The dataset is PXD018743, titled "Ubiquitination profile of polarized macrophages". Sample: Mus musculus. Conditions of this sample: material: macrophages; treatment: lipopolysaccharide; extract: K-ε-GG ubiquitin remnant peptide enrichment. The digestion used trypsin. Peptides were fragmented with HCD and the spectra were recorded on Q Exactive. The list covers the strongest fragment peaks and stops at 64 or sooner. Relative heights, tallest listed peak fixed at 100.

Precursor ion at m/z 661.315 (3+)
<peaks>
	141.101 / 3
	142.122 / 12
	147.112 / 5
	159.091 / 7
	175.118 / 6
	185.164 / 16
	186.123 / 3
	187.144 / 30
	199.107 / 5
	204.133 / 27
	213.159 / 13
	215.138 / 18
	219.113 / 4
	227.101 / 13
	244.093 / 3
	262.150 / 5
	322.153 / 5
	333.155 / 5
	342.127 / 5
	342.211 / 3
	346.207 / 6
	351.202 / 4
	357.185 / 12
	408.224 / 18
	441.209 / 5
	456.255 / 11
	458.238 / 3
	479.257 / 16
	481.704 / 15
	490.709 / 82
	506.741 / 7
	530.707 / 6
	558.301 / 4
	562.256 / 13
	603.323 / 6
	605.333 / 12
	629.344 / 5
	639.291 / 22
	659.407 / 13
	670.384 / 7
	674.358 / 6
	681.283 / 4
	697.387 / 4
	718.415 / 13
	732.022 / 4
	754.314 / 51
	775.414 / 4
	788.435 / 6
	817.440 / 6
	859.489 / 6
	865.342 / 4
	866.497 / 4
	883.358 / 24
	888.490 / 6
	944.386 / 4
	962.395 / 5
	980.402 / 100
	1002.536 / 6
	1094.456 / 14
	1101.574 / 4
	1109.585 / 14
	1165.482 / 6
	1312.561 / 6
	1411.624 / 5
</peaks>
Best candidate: ITNK[+114.0429]VFANPEDC[+57.0215]AGFGK (90%)
Molecular formula: C86H132N24O28S; Calculated monoisotopic mass: 1980.9364 Da; Explained intensity: 71%; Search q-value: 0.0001; Protein: Microsomal glutathione S-transferase 1 (Mgst1, Q91VS7); Location: 39-55; Species: Mus musculus; Order taken from the database: I1-T2, N3-K4
Annotation: 147.112 (y1), 204.133 (y2), 351.202 (y3), 408.224 (y4), 479.257 (y5), 639.291 (y6), 754.314 (y7), 883.358 (y8), 980.402 (y9), 490.709 (y9(2+)), 1094.456 (y10), 1165.482 (y11), 1312.561 (y12), 1411.624 (y13), 215.138 (b2), 670.384 (b5), 888.490 (b7), 1002.536 (b8), 186.123 (y2-18), 865.342 (y8-18), 962.395 (y9-18), 481.704 (y9-18(2+)), 187.144 (a2), 199.107 (int PE-28), 219.113 (int FA), 227.101 (int PE), 333.155 (int FAN), 342.127 (int PED), 342.211 (int K[+114.0429]V), 357.185 (int NK[+114.0429]), 456.255 (int NK[+114.0429]V), 603.323 (int NK[+114.0429]VF)